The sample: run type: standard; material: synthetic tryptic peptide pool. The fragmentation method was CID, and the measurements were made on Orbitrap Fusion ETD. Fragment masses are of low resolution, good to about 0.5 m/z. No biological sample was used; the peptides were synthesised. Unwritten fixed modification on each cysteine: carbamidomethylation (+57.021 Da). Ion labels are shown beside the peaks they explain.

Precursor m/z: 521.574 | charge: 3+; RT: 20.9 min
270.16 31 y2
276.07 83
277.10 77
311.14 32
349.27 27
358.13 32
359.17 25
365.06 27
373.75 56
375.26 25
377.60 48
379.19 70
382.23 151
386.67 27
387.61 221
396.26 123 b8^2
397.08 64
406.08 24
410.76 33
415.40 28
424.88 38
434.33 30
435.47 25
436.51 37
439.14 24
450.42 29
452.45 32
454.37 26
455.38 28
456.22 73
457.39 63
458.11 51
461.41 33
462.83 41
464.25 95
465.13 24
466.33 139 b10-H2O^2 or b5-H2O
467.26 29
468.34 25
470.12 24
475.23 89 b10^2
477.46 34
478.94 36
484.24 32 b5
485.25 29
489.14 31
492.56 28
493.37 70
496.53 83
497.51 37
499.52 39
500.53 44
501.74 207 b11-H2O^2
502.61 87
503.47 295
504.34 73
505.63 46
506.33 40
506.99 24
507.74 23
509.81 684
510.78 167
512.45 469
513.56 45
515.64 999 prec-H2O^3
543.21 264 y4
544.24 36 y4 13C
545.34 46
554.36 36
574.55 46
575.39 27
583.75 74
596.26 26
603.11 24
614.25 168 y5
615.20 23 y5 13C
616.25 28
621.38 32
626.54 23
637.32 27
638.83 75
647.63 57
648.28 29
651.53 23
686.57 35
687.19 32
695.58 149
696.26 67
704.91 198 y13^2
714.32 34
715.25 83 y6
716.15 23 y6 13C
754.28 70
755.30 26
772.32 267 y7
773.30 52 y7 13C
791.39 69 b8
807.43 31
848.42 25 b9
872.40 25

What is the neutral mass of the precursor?
It comes to 1561.700 Da, via (m/z − 1.00728) × 3.

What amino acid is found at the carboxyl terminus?
That is histidine (H).

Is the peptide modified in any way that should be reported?
The answer is no.

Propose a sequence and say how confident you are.
GPNQSHGIGTASWNH
How sure: 0.99
Other possibilities: -